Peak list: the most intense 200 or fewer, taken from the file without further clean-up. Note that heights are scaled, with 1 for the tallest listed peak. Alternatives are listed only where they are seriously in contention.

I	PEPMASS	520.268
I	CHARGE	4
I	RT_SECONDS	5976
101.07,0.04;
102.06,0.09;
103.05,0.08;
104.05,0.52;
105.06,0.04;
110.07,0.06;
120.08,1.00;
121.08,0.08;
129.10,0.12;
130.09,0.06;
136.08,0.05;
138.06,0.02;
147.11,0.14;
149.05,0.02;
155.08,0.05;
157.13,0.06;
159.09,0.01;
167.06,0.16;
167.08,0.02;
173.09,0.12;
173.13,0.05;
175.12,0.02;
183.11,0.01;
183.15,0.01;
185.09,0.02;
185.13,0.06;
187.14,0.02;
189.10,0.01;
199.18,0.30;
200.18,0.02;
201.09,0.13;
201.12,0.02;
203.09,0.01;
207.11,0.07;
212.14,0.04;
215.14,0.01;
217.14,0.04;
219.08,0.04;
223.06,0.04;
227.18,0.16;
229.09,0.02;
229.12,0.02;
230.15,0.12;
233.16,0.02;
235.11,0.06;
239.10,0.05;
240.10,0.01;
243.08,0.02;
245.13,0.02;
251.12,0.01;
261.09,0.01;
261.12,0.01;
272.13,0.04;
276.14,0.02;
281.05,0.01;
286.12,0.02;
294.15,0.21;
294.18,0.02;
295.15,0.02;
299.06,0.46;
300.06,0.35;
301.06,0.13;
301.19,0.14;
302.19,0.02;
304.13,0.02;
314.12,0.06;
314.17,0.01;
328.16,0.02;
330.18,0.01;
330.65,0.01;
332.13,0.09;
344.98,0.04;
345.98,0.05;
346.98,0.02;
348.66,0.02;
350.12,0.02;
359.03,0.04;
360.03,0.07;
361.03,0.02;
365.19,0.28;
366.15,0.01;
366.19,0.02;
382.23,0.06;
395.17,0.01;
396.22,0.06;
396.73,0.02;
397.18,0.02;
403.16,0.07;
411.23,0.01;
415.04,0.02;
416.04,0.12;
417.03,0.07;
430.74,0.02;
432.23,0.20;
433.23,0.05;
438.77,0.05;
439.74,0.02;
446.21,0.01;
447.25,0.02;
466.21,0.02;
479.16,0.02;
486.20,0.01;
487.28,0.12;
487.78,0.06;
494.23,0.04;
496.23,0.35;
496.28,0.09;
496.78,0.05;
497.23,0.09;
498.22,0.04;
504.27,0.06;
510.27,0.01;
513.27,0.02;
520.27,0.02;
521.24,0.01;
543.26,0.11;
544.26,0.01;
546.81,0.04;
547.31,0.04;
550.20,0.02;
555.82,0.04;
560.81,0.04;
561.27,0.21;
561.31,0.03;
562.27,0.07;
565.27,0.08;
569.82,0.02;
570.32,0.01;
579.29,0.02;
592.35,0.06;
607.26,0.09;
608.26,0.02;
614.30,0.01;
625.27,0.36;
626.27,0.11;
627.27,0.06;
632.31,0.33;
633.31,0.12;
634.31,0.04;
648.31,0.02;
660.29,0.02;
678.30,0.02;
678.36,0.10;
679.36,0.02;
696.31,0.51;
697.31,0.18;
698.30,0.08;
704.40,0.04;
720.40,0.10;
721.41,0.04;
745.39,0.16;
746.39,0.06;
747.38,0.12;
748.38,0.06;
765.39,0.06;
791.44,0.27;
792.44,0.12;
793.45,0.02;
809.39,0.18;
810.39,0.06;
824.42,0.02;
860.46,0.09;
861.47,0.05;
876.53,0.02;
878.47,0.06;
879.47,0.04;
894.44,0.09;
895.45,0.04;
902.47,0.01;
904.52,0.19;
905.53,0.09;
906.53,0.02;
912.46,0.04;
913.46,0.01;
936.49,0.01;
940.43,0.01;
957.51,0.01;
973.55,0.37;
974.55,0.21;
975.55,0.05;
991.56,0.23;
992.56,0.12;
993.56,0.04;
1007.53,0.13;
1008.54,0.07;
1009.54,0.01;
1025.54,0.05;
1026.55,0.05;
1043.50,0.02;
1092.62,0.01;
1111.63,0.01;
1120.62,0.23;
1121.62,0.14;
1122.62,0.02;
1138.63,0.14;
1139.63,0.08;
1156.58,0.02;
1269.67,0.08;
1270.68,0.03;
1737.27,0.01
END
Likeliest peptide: LLVEHQAISFMLAEMAM[+15.9949]K (0.99)
PTMs: oxidation on M17; Elemental formula: C92H152N22O26S3; Monoisotopic mass: 2077.0410 Da; Bond coverage: 14 of 17; From protein: Medium-chain specific acyl-CoA dehydrogenase, mitochondrial (ACADM, P11310); Species: Homo sapiens; Precursor neutral mass: 2077.043 Da; Stretches of unproven order: V3-H5
Fragment annotation:
y1 147.11
y2 294.15
y3 365.19
y4 496.23
y5 625.27
y6 696.31
y6^2 348.66
y7 809.39
y8 940.43
b2 227.18
b5 592.35
b6 720.40
b7 791.44
b7^2 396.22
b8 904.52
b9 991.56
b9^2 496.28
b10 1138.63
b10^2 569.82
b11 1269.67
y1-18 129.10
y1-17 130.09
y2-64 230.15
y2-18 276.14
y3-64 301.19
y4-64 432.23
y5-64 561.27
y5-18 607.26
y5-18^2 304.13
y6-64 632.31
y6-18 678.30
y7-64 745.39
b9-18 973.55
b9-18^2 487.28
b10-18 1120.62
b10-18^2 560.81
a2 199.18
a8 876.53
precursor-64^4 504.27
precursor^4 520.27
AI-28 internal 157.13
AE-28 internal 173.09
IS-28 internal 173.13
IS-18 internal 183.11
AI internal 185.13
AE internal 201.09
IS internal 201.12
MA internal 203.09
SF-28 internal 207.11
ML-28 internal 217.14
AM[+15.9949] internal 219.08
VE internal 229.12
SF internal 235.11
EM-18 internal 243.08
ML internal 245.13
EM internal 261.09
AEM-18 internal 314.12
LAE internal 314.17
AEM internal 332.13
MAM[+15.9949] internal 350.12
SFM internal 366.15
EHQ internal 395.17
AEMA internal 403.16
EHQA internal 466.21
EMAM[+15.9949] internal 479.16
VEHQ internal 494.23
imm. Q 101.07
imm. E 102.06
imm. M 104.05
imm. H 110.07
imm. F 120.08
imm. M iso1 105.06
imm. F iso1 121.08
a2 iso1 200.18
y2 iso1 295.15
y3-64 iso1 302.19
y3 iso1 366.19
b7^2 iso1 396.73
y4-64 iso1 433.23
b9-18^2 iso1 487.78
b9^2 iso1 496.78
y4 iso1 497.23
b10-18^2 iso1 561.31
y5-64 iso1 562.27
b10^2 iso1 570.32
y5-18 iso1 608.26
y5 iso1 626.27
y6-64 iso1 633.31
y6-64 iso2 634.31
y6 iso1 697.31
b6 iso1 721.41
y7-64 iso1 746.39
b7 iso1 792.44
b7 iso2 793.45
y7 iso1 810.39
b8 iso1 905.53
b8 iso2 906.53
b9-18 iso1 974.55
b9-18 iso2 975.55
b9 iso1 992.56
b9 iso2 993.56
b10-18 iso1 1121.62
b10-18 iso2 1122.62
b10 iso1 1139.63
b11 iso1 1270.68

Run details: In terms of species, the sample is from Homo sapiens. Recorded for this sample: material: kidney tissue; method: LC-MS/MS, Q Exactive HF. Digestion was done with trypsin. Fragmentation: HCD.